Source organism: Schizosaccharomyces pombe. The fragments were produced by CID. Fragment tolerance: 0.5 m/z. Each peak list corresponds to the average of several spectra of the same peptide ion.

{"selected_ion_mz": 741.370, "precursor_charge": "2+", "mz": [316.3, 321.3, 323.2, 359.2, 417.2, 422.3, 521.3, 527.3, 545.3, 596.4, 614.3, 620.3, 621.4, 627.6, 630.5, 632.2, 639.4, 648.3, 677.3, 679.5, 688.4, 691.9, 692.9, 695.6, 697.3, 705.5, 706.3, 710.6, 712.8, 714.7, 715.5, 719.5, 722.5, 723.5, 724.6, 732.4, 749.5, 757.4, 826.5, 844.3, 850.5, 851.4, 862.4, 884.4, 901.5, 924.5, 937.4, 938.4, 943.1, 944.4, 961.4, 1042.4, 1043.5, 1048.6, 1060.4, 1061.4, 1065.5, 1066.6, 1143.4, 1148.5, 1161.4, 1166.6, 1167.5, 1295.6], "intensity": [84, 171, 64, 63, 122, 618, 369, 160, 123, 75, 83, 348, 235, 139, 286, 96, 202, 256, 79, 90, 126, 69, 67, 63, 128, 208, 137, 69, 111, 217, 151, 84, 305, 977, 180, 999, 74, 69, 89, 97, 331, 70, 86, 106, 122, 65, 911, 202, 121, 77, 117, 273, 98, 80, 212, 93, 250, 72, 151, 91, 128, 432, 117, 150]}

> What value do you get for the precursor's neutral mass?
Computed: 1480.725 Da. Method: (m/z − 1.00728) × 2.

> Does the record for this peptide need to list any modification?
Modifications to report: none.

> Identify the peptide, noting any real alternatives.
SVETQSTEVVTSSK [firm, 99%]

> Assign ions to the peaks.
{"b3+": 316.3, "y3+": 321.3, "b4+": 417.2, "y4+": 422.3, "y5+": 521.3, "b5-H2O+": 527.3, "b5+": 545.3, "b6-H2O+": 614.3, "y6+": 620.3, "b6+": 632.2, "y12++": 648.3, "precursor-H2O++": 732.4, "y7+": 749.5, "b8-H2O+": 844.3, "y8+": 850.5, "y8+ isotope": 851.4, "b8+": 862.4, "y9+": 937.4, "y9+ isotope": 938.4, "b9-NH3+": 944.4, "b9+": 961.4, "b10-H2O+": 1042.4, "y10-NH3+": 1048.6, "b10+": 1060.4, "b10+ isotope": 1061.4, "y10+": 1065.5, "y10+ isotope": 1066.6, "b11-H2O+": 1143.4, "y11-H2O+": 1148.5, "b11+": 1161.4, "y11+": 1166.6, "y11+ isotope": 1167.5, "y12+": 1295.6}

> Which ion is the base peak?
m/z 732.4 = precursor-H2O++; the whole peptide after loss of water.

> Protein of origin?
5'-3' exoribonuclease 2 (dhp1, P40848), residues 433 to 446.